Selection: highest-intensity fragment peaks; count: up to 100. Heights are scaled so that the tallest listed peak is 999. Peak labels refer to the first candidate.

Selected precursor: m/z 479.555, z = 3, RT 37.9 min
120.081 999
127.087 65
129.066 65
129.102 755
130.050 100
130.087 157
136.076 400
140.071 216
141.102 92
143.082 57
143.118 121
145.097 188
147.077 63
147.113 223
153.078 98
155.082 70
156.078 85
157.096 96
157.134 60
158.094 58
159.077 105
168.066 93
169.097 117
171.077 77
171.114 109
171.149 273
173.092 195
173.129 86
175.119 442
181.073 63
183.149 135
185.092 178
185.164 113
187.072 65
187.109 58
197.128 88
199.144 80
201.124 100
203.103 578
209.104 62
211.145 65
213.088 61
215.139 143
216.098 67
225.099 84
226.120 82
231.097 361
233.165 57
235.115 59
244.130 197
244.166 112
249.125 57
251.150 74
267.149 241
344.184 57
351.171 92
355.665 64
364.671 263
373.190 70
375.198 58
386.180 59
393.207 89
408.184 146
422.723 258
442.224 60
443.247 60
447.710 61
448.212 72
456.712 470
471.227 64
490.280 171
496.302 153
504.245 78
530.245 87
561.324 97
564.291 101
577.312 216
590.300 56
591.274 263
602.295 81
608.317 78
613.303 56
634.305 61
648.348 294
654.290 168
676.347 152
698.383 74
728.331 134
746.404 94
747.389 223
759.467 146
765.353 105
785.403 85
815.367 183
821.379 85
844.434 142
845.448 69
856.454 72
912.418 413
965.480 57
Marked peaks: 175.119 y1 | 375.198 y3 | 504.245 y4 | 591.274 y5 | 728.331 y6 | 364.671 y6^2 | 815.367 y7 | 408.184 y7^2 | 912.418 y8 | 456.712 y8^2 | 530.245 y9^2 | 231.097 b2 | 158.094 y1-NH3 | 355.665 y6-H2O^2 | 447.710 y8-H2O^2 | 213.088 b2-H2O | 203.103 a2 | 120.081 immonium F
Sequence: TEFFPSHSEAER 0.99
Modifications: none
Formula: C63H89N17O22
Bond coverage: 9 of 11
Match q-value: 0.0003

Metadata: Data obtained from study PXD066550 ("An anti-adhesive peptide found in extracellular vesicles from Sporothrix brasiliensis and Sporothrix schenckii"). Species: Sporothrix sp. The protease here was trypsin. The peptide ions were fragmented by HCD; the mass spectrometer was Orbitrap Exploris 480.